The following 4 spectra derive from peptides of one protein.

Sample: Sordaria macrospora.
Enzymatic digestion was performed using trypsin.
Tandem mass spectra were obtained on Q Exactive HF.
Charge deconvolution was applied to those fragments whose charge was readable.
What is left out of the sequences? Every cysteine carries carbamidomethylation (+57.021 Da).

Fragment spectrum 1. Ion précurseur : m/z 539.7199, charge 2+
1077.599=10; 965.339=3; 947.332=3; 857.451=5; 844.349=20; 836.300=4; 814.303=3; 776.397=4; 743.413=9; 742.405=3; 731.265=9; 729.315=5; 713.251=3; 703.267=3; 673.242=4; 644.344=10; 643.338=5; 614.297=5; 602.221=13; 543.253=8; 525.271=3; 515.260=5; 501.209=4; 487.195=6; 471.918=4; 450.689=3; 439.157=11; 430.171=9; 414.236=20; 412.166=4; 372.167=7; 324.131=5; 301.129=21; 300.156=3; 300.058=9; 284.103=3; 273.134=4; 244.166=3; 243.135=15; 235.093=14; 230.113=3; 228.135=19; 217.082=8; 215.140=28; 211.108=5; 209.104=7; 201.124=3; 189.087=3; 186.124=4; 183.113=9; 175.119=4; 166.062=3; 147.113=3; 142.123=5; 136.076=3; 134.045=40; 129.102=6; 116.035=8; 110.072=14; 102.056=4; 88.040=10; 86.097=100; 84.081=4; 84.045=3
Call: IEYHADDTD (confidence 99%)
Fragment matches: 84.05 [imm E-H2O] | 86.10 [imm L/I] | 88.04 [imm D] | 102.06 [imm E] | 110.07 [imm H] | 116.04 [y_1-H2O] | 134.05 [y_1] | 136.08 [imm Y] | 209.10 [internal-HA] | 215.14 [a_2] | 217.08 [y_2-H2O] | 235.09 [y_2] | 243.14 [b_2] | 273.13 [internal-YH-CO] | 301.13 [internal-YH] | 324.13 [internal-HAD] | 372.17 [internal-YHA] | 430.17 [internal-EYH] | 439.16 [internal-HADD] | 487.20 [internal-YHAD] | 501.21 [internal-EYHA] | 515.26 [a_4] | 543.25 [b_4] | 614.30 [b_5] | 673.24 [y_6] | 729.32 [b_6] | 836.30 [y_7] | 844.35 [b_7] | 947.33 [y_8-H2O] | 965.34 [y_8]

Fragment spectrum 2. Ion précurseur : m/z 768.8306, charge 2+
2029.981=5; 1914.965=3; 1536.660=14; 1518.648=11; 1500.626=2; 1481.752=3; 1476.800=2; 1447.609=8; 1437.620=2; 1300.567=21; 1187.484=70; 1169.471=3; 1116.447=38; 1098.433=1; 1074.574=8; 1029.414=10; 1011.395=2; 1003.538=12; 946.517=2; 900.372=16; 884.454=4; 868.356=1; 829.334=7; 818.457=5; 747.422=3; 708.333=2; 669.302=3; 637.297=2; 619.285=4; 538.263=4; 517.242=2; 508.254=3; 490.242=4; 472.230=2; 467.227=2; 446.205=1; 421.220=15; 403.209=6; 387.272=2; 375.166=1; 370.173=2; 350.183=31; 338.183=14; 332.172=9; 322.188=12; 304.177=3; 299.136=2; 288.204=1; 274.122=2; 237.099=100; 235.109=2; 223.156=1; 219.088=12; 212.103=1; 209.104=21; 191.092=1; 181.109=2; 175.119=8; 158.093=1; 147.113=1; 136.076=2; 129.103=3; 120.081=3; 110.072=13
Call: (fo)-AHIASEACMAEYR (confidence 90%)
Fragment matches: 110.07 [imm H] | 136.08 [imm Y] | 158.09 [y_1-NH3] | 175.12 [y_1] | 209.10 [a_2] | 219.09 [b_2-H2O] | 237.10 [b_2] | 322.19 [a_3] | 332.17 [b_3-H2O] | 338.18 [y_2] | 350.18 [b_3] | 403.21 [b_4-H2O] | 421.22 [b_4] | 467.23 [y_3] | 490.24 [b_5-H2O] | 508.25 [b_5] | 538.26 [y_4] | 619.29 [b_6-H2O] | 637.30 [b_6] | 669.30 [y_5] | 708.33 [b_7] | 829.33 [y_6] | 868.36 [b_8] | 900.37 [y_7] | 1011.40 [y_8-H2O] | 1029.41 [y_8] | 1098.43 [y_9-H2O] | 1116.45 [y_9] | 1169.47 [y_10-H2O] | 1187.48 [y_10] | 1300.57 [y_11] | 1437.62 [y_12] | 1536.66 [precursor]

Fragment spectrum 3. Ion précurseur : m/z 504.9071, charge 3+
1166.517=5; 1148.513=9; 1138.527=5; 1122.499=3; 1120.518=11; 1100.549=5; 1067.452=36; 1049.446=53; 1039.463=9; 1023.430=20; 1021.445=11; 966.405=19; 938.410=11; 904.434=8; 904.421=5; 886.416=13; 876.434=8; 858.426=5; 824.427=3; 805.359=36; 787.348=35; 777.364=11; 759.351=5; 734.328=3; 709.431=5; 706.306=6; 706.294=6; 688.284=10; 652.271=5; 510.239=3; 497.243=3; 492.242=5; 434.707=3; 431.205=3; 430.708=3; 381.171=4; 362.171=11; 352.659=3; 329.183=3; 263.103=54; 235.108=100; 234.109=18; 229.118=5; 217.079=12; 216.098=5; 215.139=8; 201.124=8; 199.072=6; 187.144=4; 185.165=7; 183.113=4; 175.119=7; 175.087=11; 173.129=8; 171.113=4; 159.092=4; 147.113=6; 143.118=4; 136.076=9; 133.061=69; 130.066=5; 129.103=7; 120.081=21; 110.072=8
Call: DFVASHDGHTVITN (confidence 99%)
Fragment matches: 110.07 [imm H] | 120.08 [imm F] | 133.06 [y_1] | 143.12 [internal-VA-CO] | 171.11 [internal-VA] | 173.13 [internal-TV-CO] | 183.11 [internal-TV-H2O] | 187.14 [internal-IT-CO] | 201.12 [internal-TV] | 215.14 [internal-IT] | 216.10 [y_2-H2O] | 217.08 [y_2-NH3] | 234.11 [y_2] | 235.11 [a_2] | 263.10 [b_2] | 329.18 [y_3-H2O] | 362.17 [b_3] | 497.24 [y_9^2] | 938.41 [a_9] | 966.41 [b_9] | 1039.46 [a_10] | 1049.45 [b_10-H2O] | 1067.45 [b_10] | 1138.53 [a_11] | 1148.51 [b_11-H2O] | 1166.52 [b_11]

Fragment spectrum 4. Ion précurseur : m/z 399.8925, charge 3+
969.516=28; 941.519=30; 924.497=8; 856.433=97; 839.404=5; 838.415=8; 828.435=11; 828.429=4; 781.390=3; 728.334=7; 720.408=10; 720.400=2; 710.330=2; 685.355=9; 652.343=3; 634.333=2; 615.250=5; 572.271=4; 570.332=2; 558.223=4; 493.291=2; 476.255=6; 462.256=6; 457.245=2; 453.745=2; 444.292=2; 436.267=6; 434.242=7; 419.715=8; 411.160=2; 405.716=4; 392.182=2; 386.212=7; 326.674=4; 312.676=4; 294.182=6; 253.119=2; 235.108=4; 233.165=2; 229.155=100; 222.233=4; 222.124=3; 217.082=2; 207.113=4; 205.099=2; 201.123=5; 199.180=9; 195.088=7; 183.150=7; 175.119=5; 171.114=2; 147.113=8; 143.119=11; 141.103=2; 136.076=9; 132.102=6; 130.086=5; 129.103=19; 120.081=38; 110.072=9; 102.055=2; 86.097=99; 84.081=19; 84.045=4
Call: KLGHSEFGLPI (confidence 99%)
Fragment matches: 84.05 [imm E-H2O] | 84.08 [imm K-NH3] | 86.10 [imm L/I] | 102.06 [imm E] | 110.07 [imm H] | 120.08 [imm F] | 132.10 [y_1] | 141.10 [b_3-H2O^2] | 143.12 [internal-LG-CO] | 171.11 [internal-LG] | 195.09 [internal-GH] | 205.10 [internal-FG] | 217.08 [internal-SE] | 229.16 [y_2] | 326.67 [b_6^2] | 411.16 [internal-GHSE] | 419.72 [b_8-H2O^2] | 436.27 [b_4] | 476.26 [b_9-H2O^2] | 634.33 [b_6-H2O] | 652.34 [b_6] | 828.44 [a_8] | 838.42 [b_8-H2O] | 839.40 [b_8-NH3] | 856.43 [b_8] | 941.52 [a_9] | 969.52 [b_9]

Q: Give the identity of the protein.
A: Biotin carboxylase (SMACR_09567, A0A8S8ZG96).